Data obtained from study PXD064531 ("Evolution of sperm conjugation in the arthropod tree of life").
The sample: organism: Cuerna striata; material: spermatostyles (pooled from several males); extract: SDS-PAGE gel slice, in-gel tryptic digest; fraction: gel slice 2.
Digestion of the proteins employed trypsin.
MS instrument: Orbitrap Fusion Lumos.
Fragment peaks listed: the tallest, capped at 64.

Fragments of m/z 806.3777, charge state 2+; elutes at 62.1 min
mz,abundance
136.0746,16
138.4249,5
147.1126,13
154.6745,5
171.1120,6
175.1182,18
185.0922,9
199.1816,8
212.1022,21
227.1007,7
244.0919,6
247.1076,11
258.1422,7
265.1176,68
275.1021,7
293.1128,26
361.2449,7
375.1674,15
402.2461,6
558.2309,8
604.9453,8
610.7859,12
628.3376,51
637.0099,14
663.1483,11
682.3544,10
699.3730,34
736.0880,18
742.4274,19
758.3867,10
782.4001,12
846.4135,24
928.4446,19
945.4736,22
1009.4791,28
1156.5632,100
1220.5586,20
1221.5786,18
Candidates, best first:
* EYVPNYM(ox)APEVQR, 0.99
Mods: oxidation on M7
Elemental formula: C71H106N18O23S
Error: +0.6 ppm
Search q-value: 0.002
Protein: Uncharacterized protein (g.15095, A0A1B6FW22)
Residues: 89-101
Neutral mass: 1610.741 Da
Termini: one end was not made by the enzyme
Assignments: y1 +R 175.1182, y3 +VQ 402.2461, y5 +PE 628.3376, y6 +A 699.3730, y7 +M(ox) 846.4135, y8 +Y 1009.4791, y10 +PN 1220.5586, y10²⁺ 610.7859, b2 +EY 293.1128, y6-NH3 682.3544, y8-CH4SO 945.4736, y10-CH4SO 1156.5632, b2-H2O 275.1021, a2 265.1176, int. PN 212.1022, int. PE 227.1007, int. PNY 375.1674, immonium Y 136.0746